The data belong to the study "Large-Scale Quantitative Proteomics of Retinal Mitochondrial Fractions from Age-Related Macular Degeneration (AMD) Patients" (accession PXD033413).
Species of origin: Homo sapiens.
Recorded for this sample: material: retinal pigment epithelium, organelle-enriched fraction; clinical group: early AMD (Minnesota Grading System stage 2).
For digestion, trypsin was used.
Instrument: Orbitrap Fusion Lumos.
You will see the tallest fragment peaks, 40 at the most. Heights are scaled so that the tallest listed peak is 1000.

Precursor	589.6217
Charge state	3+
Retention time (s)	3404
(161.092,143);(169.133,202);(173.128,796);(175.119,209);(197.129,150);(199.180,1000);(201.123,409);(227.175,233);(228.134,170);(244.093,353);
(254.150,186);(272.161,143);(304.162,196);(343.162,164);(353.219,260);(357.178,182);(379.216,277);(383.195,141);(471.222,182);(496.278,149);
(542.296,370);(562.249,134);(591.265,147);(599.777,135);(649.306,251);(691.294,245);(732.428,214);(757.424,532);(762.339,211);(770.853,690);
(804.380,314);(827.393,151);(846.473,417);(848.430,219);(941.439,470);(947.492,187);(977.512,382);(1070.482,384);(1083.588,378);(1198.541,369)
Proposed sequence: LLNEVQEHLEEEER (very strong, 99%)
Mods: none
Formula: C74H119N21O29
Mass error: -2.8 ppm
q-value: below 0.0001
Taxon: Homo sapiens
Residues the ladder does not order: N3-E4
Matched peaks: y1 175.12, y2 304.16, y4 562.25, y5 691.29, y6 804.38, y7 941.44, y7(2+) 471.22, y8 1070.48, y9 1198.54, y9(2+) 599.78, y10(2+) 649.31, y12(2+) 770.85, y13(2+) 827.39, b2 227.18, y9-NH3(2+) 591.27, y12-NH3(2+) 762.34, a2 199.18, internal-LN 228.13, internal-NE 244.09, internal-NEV 343.16, internal-LNE 357.18